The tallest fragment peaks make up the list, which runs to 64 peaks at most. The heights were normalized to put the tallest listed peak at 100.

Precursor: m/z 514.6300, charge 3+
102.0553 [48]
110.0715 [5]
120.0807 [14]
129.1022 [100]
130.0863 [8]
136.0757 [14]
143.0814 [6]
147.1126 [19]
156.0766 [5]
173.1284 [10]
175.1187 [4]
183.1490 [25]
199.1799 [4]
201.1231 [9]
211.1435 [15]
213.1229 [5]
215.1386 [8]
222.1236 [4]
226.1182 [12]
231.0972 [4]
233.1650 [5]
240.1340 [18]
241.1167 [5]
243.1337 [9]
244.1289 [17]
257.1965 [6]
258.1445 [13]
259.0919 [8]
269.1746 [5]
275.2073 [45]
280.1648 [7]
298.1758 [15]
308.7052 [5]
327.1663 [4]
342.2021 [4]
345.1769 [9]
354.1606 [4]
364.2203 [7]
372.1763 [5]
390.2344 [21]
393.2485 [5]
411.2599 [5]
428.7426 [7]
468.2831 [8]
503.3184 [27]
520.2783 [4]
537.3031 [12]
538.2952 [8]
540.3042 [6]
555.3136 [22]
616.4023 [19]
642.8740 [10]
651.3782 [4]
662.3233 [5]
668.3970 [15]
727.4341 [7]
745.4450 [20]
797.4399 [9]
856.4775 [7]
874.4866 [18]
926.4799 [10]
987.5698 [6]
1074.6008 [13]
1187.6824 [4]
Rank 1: KEPLSLEELLDKK (secure, 99%)
Mods: none
Chemical formula: C69H120N16O23
Monoisotopic mass: 1540.8712 Da
Mass error: -2.0 ppm
Bonds covered: 11 of 12
Species: Drosophila melanogaster
Measured neutral mass: 1540.868 Da
Order taken from the database: K1-E2
Marked peaks:
* 102.0553 = imm E
* 129.1022 = y1-H2O
* 130.0863 = y1-NH3
* 147.1126 = y1
* 173.1284 = internal LS-CO
* 183.1490 = internal PL-CO
* 201.1231 = internal LS
* 211.1435 = internal PL
* 215.1386 = internal LE-CO
* 231.0972 = internal EE-CO
* 240.1340 = b2-H2O
* 241.1167 = b2-NH3
* 243.1337 = internal LE
* 244.1289 = internal DK
* 257.1965 = y2-H2O
* 258.1445 = b2
* 259.0919 = internal EE
* 275.2073 = y2
* 280.1648 = internal PLS-H2O
* 298.1758 = internal PLS
* 308.7052 = y5++
* 342.2021 = internal LLD
* 364.2203 = y6-H2O++
* 372.1763 = internal LEE
* 390.2344 = y3
* 411.2599 = internal PLSL
* 428.7426 = y7-H2O++
* 468.2831 = b4
* 503.3184 = y4
* 537.3031 = b5-H2O
* 540.3042 = internal PLSLE
* 555.3136 = b5
* 616.4023 = y5
* 642.8740 = y11++
* 668.3970 = b6
* 727.4341 = y6-H2O
* 745.4450 = y6
* 797.4399 = b7
* 856.4775 = y7-H2O
* 874.4866 = y7
* 926.4799 = b8
* 987.5698 = y8
* 1074.6008 = y9
* 1187.6824 = y10

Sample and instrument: The biological source of the sample is Drosophila melanogaster. The protein sample was treated with trypsin for digestion. MS2 spectra: HCD, acquired on Q Exactive.